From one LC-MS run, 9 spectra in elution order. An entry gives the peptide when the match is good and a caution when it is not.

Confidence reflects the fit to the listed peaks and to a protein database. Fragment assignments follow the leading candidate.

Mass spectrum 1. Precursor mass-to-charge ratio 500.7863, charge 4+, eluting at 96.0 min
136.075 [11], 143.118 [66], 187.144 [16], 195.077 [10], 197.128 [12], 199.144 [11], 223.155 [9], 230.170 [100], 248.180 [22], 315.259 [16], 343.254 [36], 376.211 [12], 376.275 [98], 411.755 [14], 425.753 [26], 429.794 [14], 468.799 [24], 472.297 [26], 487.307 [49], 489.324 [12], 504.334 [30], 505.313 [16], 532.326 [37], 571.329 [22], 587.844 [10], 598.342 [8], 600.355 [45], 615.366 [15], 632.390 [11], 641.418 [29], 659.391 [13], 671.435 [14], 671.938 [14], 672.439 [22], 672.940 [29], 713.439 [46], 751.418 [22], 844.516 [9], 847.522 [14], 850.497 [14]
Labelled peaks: y1 (376.275), y2 (504.334), y3 (632.390), b1 (343.254), b2 (472.297), b3 (600.355), b4 (713.439), b5 (850.497), b5^2 (425.753), y2-17 (487.307), y3-17 (615.366), a1 (315.259), tag ion (230.170)
Sequence: (+229.16)-LEQLHIM(+15.99)QEQQK(+229.16) selected as M+1 (prob. 0.90)
Monoisotopic mass: 1998.0974 Da | Share of listed intensity explained: 51% | Bond coverage: 8 of 11 | Taxon: Homo sapiens | Observed mass: 1999.116 Da (M+1 peak) | Stretches of unproven order: I6-E9

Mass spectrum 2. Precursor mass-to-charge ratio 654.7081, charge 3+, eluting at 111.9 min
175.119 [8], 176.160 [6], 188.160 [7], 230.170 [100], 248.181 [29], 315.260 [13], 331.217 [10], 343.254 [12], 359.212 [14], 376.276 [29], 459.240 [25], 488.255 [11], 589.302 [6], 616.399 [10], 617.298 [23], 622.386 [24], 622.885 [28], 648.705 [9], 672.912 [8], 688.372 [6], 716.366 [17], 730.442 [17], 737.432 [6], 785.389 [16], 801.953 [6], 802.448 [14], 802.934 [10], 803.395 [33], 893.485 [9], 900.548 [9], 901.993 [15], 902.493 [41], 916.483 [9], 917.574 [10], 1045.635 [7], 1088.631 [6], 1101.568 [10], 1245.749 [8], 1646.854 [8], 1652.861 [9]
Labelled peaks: y1 (376.276), y6 (917.574), y7 (1045.635), y9 (1245.749), y10^2 (672.912), y11^2 (737.432), y12^2 (801.953), b1 (359.212), b2 (488.255), b3 (617.298), b4 (716.366), b5 (803.395), b6 (916.483), b8 (1101.568), y3-17 (616.399), y4-17 (730.442), y6-17 (900.548), b5-18 (785.389), a1 (331.217), a3 (589.302), a4 (688.372), precursor-17^3 (648.705), tag ion (230.170), y12^2 M+1 (802.448)
Sequence: (+229.16)-EEEVSLQGINTRK(+229.16) selected as M+1 (prob. 0.99)
Monoisotopic mass: 1960.0995 Da | Share of listed intensity explained: 61% | Bond coverage: 9 of 12 | Taxon: Homo sapiens | Observed mass: 1961.102 Da (M+1 peak) | Stretches of unproven order: I9-R12

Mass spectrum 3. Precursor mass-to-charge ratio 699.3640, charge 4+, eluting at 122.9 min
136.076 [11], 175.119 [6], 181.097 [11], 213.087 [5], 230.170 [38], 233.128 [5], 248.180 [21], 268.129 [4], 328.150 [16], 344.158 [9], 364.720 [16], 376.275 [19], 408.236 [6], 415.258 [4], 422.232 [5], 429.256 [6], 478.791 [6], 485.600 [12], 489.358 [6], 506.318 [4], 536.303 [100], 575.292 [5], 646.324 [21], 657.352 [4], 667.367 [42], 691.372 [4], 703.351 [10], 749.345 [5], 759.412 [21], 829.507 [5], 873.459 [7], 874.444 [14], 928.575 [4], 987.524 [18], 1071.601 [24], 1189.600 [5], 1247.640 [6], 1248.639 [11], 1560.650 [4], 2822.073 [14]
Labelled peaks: y1 (175.119), y5 (575.292), y6 (646.324), y7 (759.412), y8 (874.444), y9 (987.524), y11 (1247.640), b6^2 (429.256), b7^2 (478.791), b8 (1071.601), b8^2 (536.303), b10^2 (657.352), int VDP(+15.99) (328.150), int NQT (344.158), imm(Y) (136.076), tag ion (230.170), y11 M+1 (1248.639)
Sequence: (+229.16)-RAAETVVDP(+15.99)EMTPYLDIANQTGR selected as M+2 (prob. 0.55) / (+229.16)-RAAETVVDPEM(+15.99)TPYLDIANQTGR selected as M+2 (prob. 0.30)
Too few site-determining ions to place the modification firmly.
Taxon: Homo sapiens | Observed mass: 2793.427 Da (M+2 peak)

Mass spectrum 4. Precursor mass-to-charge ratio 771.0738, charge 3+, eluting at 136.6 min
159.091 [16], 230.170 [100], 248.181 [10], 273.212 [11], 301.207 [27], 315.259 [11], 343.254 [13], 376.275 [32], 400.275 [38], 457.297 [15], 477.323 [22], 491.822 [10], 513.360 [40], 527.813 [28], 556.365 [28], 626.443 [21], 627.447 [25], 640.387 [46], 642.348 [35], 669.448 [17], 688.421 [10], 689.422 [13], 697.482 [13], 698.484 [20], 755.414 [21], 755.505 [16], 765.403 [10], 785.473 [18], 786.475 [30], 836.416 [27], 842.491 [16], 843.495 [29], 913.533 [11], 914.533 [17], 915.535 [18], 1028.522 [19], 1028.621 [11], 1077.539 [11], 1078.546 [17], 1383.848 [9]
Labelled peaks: y1 (376.275), y2 (477.323), y3 (640.387), y4 (755.414), y6 (1028.522), b1 (343.254), b2 (457.297), b3 (556.365), b4 (669.448), b7^2 (527.813), b9^2 (642.348), b12^2 (836.416), a1 (315.259), precursor-17^3 (765.403), imm(W) (159.091), tag ion (230.170)
Sequence: (+229.16)-LNVIRNDNDSWDYTK(+229.16) (prob. 0.99)
Monoisotopic mass: 2310.2010 Da | Share of listed intensity explained: 50% | Bond coverage: 10 of 14 | Taxon: Homo sapiens | Observed mass: 2310.200 Da | Stretches of unproven order: R5-D7, N8-D9, S10-W11

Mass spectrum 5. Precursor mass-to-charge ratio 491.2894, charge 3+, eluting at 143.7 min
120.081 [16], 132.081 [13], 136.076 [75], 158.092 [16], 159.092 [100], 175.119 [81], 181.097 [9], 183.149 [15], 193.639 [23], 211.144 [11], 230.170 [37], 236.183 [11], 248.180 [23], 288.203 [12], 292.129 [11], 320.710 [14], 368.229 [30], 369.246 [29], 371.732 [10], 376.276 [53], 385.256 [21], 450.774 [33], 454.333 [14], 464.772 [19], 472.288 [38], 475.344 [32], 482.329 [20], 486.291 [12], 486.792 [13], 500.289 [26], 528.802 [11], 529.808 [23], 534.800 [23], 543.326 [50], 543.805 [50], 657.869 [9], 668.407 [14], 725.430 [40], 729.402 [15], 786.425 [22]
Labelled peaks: y1 (175.119), y2 (288.203), y3 (385.256), y4 (472.288), y5 (543.326), y6 (729.402), y7 (786.425), b1^2 (193.639), b4^2 (371.732), b5^2 (464.772), b6^2 (500.289), b7^2 (543.805), y1-17 (158.092), y3-17 (368.229), b2-17 (482.329), b3-17 (668.407), b4-17 (725.430), b7-18^2 (534.800), int PL-28 (183.149), int PL (211.144), imm(W) (159.092), tag ion (230.170)
Sequence: (+229.16)-RLWGWASPLR selected as M+1 (prob. 0.99)
Monoisotopic mass: 1469.8458 Da | Share of listed intensity explained: 63% | Bond coverage: 8 of 9 | Taxon: Homo sapiens | Observed mass: 1470.846 Da (M+1 peak) | Stretches of unproven order: L2-W3

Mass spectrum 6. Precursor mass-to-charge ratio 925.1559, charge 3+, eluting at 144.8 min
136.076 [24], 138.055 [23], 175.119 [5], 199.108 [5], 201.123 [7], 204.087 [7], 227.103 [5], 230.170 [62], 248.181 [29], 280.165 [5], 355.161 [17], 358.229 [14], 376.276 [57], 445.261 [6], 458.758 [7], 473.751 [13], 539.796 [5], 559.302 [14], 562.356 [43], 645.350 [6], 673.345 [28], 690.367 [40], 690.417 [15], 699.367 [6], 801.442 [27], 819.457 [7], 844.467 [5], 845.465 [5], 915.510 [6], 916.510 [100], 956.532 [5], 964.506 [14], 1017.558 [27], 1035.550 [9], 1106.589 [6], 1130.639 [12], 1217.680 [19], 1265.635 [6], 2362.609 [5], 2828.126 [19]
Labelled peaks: y1 (376.276), y2 (562.356), y3 (690.417), y4 (819.457), y5 (916.510), y5^2 (458.758), y6 (1017.558), y7 (1130.639), y8 (1217.680), b5 (801.442), b6 (964.506), b7 (1035.550), b8 (1106.589), b6-18^2 (473.751), int TP (199.108), int LS (201.123), int PE (227.103), int PEQ (355.161), imm(Y) (136.076), tag ion (230.170)
Sequence: QSNNK(+229.16)YAASSYLSLTPEQWK(+229.16) (prob. 0.99)
Monoisotopic mass: 2772.4488 Da | Share of listed intensity explained: 66% | Bond coverage: 12 of 19 | Observed mass: 2772.446 Da | Stretches of unproven order: Q1-K5, S9-L12

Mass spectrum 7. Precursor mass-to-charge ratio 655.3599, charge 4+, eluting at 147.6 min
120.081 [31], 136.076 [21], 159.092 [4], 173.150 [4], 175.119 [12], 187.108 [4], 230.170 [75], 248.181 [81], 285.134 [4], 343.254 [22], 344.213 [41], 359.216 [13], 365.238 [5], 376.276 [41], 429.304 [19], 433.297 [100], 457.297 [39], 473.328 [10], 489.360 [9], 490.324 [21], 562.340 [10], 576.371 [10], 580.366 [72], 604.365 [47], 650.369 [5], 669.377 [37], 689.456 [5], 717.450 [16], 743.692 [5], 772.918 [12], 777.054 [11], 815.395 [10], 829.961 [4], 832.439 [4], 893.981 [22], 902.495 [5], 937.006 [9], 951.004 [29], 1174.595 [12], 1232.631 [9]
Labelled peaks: y1 (376.276), y2 (433.297), y3 (580.366), y4^2 (359.216), b1 (344.213), b2 (457.297), b4 (669.377), b5 (832.439), b8 (1174.595), b11^2 (772.918), b13^2 (893.981), b14^2 (951.004), a2 (429.304), int HF (285.134), imm(F) (120.081), imm(Y) (136.076), tag ion (230.170)
Sequence: (+229.16)-NIPDYLNDRTILENHFGK(+229.16) selected as M+1 (prob. 0.99)
Monoisotopic mass: 2616.4066 Da | Share of listed intensity explained: 64% | Bond coverage: 11 of 17 | Taxon: Homo sapiens | Observed mass: 2617.410 Da (M+1 peak) | Stretches of unproven order: P3-D4, L6-D8, R9-I11, L12-E13

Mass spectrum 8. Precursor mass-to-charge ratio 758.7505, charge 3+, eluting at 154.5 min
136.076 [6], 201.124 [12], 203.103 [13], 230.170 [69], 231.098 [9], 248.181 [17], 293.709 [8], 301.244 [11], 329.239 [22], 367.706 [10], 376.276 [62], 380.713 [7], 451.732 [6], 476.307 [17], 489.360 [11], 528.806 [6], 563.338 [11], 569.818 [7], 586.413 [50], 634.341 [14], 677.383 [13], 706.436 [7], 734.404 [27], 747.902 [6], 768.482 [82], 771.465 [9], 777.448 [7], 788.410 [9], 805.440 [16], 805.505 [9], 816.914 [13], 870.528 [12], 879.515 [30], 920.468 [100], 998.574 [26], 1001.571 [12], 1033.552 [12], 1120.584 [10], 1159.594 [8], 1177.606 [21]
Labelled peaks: y1 (376.276), y2 (489.360), y3 (586.413), y3^2 (293.709), y5 (768.482), y7 (998.574), b1 (329.239), b2 (476.307), b3 (563.338), b4 (677.383), b5 (734.404), b6 (805.440), b7 (920.468), b8 (1033.552), b9 (1120.584), b10 (1177.606), y6-18 (879.515), b6-17 (788.410), b10-18 (1159.594), a1 (301.244), a6 (777.448), int LS (201.124), int TE-28 (203.103), int TE (231.098), tag ion (230.170)
Sequence: (+229.16)-VFSNGADLSGVTEE(-18.01)APLK(+229.16) (prob. 0.80) / (+229.16)-VFSNGADLSGVTE(-18.01)EAPLK(+229.16) (prob. 0.05)
Too few site-determining ions to place the modification firmly.
Taxon: Homo sapiens | Observed mass: 2273.230 Da

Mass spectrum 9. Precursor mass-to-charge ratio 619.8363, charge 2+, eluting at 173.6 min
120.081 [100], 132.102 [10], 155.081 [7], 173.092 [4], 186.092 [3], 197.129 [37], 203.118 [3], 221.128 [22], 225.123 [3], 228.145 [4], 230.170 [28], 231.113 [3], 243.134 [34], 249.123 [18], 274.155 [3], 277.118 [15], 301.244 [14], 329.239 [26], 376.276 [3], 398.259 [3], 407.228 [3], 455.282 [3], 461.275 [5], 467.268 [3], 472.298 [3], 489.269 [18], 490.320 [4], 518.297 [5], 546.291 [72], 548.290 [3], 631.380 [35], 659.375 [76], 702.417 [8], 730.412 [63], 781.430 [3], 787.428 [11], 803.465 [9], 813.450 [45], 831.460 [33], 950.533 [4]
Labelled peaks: y1 (132.102), b1 (329.239), b2 (489.269), b3 (546.291), b4 (659.375), b5 (730.412), b6 (831.460), y2-18 (243.134), b6-18 (813.450), a1 (301.244), a2 (461.275), a3 (518.297), a4 (631.380), a5 (702.417), a6 (803.465), int AT-18 (155.081), int AT (173.092), int TF-28 (221.128), int TF-18 (231.113), int TF (249.123), int FE (277.118), imm(F) (120.081), tag ion (230.170)
Sequence: (+229.16)-VC(+57.02)GLATFEI (prob. 0.99)
Monoisotopic mass: 1237.6580 Da | Share of listed intensity explained: 87% | Bond coverage: 7 of 8 | Taxon: Homo sapiens | Observed mass: 1237.658 Da | Peptide ends: one end was not made by the enzyme | Stretches of unproven order: F7-E8

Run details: The sample under study is from Homo sapiens. Protein cleavage by trypsin. Spectra were recorded on Q Exactive using HCD fragmentation.